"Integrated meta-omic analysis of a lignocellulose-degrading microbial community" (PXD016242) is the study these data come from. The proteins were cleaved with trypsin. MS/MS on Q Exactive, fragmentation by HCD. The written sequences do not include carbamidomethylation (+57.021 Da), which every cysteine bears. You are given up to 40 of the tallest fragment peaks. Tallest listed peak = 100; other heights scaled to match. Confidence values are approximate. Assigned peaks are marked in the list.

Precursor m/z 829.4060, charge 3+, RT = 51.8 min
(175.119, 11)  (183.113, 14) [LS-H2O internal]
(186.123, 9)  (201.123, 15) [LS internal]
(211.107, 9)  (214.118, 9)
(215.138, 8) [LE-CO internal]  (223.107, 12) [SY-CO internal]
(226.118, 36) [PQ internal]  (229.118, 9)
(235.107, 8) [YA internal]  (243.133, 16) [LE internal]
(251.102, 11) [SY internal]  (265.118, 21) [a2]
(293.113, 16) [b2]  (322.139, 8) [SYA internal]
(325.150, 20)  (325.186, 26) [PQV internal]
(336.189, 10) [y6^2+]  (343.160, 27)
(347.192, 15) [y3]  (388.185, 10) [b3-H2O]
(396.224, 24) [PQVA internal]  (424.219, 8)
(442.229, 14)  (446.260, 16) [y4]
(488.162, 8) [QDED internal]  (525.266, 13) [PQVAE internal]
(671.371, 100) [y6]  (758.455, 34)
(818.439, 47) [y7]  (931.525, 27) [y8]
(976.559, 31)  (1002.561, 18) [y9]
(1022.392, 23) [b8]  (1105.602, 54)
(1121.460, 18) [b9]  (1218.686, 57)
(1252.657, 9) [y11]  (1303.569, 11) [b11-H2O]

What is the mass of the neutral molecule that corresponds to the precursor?
The m/z less the proton mass (1.00728), all multiplied by 3, is 2485.196 Da.

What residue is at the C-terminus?
K (lysine).

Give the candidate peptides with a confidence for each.
EYLEQDEDVLSYALFPQVAEK [0.99]

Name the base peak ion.
m/z 671.371 represents y6, namely the last 6 residues (PQVAEK), charge 1+.

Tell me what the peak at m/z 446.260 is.
m/z 446.260 is labelled y4, which refers to the last 4 residues (VAEK), charge 1+.

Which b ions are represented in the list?
b2, b8 and b9.

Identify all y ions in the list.
y3, y4, y6, y7, y8, y9 and y11.